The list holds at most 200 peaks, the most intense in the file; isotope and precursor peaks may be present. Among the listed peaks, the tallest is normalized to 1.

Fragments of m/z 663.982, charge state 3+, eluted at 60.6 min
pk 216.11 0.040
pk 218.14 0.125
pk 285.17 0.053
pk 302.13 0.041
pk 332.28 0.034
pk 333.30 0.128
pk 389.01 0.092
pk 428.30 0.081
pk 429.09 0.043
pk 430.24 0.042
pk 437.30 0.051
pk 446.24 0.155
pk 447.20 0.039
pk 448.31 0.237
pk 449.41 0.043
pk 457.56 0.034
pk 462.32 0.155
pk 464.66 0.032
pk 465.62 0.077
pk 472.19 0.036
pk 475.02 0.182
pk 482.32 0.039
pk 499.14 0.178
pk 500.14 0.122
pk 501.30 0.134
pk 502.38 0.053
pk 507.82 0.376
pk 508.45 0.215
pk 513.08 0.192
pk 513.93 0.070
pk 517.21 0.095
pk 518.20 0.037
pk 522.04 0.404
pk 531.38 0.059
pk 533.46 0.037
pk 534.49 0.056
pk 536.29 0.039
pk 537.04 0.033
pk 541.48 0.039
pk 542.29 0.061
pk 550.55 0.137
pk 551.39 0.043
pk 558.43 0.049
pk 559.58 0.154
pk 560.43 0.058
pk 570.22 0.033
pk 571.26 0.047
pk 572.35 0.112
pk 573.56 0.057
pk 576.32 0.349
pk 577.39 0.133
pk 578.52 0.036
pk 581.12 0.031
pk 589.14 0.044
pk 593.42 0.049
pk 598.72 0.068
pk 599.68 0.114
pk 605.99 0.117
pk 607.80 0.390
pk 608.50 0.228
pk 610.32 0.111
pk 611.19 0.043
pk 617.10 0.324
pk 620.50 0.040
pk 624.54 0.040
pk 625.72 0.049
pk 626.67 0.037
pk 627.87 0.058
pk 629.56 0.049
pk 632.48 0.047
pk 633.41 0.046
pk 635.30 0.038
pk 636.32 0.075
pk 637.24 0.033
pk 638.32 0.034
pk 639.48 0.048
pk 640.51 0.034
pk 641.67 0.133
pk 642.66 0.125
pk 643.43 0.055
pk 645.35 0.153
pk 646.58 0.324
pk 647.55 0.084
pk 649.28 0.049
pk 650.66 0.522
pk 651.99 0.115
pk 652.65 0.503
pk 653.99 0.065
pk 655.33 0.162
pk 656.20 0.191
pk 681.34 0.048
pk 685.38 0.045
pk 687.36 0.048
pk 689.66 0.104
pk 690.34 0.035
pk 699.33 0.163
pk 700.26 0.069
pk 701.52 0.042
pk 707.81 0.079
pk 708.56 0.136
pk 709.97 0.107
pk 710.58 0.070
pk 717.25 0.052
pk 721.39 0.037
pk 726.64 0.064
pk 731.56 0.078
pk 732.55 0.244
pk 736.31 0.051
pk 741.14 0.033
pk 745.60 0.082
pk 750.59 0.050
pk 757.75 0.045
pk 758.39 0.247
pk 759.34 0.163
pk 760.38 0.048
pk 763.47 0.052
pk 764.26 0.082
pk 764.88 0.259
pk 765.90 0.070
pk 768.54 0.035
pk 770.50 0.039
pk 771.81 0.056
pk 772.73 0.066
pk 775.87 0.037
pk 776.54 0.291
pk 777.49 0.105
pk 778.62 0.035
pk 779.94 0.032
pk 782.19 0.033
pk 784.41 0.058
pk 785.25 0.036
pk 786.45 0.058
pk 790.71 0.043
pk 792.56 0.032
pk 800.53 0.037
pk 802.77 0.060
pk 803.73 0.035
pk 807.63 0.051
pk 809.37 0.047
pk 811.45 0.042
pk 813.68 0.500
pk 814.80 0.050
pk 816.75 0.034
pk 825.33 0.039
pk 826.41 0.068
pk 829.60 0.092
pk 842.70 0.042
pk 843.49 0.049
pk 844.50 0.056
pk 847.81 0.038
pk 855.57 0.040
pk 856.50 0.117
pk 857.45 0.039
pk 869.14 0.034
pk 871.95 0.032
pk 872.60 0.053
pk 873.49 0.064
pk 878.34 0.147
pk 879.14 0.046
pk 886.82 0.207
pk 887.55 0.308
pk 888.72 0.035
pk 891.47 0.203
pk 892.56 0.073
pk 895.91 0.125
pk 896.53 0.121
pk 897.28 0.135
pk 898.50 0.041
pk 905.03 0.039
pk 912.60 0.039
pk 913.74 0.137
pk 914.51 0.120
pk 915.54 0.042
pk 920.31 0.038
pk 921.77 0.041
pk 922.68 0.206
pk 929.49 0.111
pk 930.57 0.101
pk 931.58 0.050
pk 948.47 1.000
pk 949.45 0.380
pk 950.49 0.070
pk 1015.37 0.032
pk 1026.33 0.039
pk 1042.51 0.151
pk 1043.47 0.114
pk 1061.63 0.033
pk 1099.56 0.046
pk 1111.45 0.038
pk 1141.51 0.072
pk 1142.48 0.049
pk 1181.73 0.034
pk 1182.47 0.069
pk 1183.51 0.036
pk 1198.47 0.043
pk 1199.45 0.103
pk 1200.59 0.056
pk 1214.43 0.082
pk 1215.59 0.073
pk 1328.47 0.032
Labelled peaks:
218.14	y2+
333.30	y3+
448.31	y4+
576.32	y5+
776.54	y7+
891.47	y8+
446.24	y8++
948.47	y9+
475.02	y9++
1061.63	y10+
617.10	y12++
709.97	y13++
745.60	y14++
895.91	y16++
501.30	b4+
572.35	b5+
758.39	b6+
929.49	b8+
1042.51	b9+
522.04	b9++
1099.56	b10+
550.55	b10++
607.80	b11++
829.60	b15++
922.68	b17++
645.35	y6-H2O+
655.33	b12-H2O++
449.41	y4+ isotope
502.38	b4+ isotope
577.39	y5+ isotope
777.49	y7+ isotope
892.56	y8+ isotope
949.45	y9+ isotope
1043.47	b9+ isotope
ID: AKWDAWNGLGDISQDDAK (very strong, 99%)
Elemental formula: C87H128N24O30
Monoisotopic mass: 1988.9228 Da
Intensity explained: 33%
Backbone bonds with an ion: 13 of 17
Observed mass: 1988.924 Da
Order not fixed by the main ion series: A1-K2, W3-D4, N7-G8, I12-S13

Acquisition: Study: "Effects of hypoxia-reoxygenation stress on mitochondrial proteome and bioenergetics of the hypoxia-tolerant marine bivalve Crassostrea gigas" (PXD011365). Sample from Magallana gigas. Sample conditions: material: gill mitochondria. The digestion used trypsin. Fragmentation type: CID. MS2 resolution: low (0.5 m/z tolerance).